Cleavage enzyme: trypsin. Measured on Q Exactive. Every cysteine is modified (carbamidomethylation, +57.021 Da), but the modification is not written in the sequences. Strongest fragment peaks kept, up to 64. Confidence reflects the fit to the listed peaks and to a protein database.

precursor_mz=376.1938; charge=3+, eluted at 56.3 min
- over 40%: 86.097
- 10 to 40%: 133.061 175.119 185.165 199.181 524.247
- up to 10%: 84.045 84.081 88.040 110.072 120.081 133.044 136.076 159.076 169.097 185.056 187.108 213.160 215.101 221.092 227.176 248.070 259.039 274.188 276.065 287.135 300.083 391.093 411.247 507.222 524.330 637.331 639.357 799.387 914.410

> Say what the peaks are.
175.119 (y1 +R); 274.188 (y2 +V); 411.247 (y3 +H); 524.330 (y4 +L); 639.357 (y5 +D); 799.387 (y6 +C); 914.410 (y7 +D); 213.160 (b2 +LV); 185.165 (a2); 187.108 (int. VD-CO); 215.101 (int. VD); 248.070 (int. DC-CO); 276.065 (int. DC); 391.093 (int. DCD); 86.097 (Imm-L/I); 88.040 (Imm-D); 110.072 (Imm-H); 133.044 (Imm-C(cam))

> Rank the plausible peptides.
LVDCDLHVR (confidence 0.99)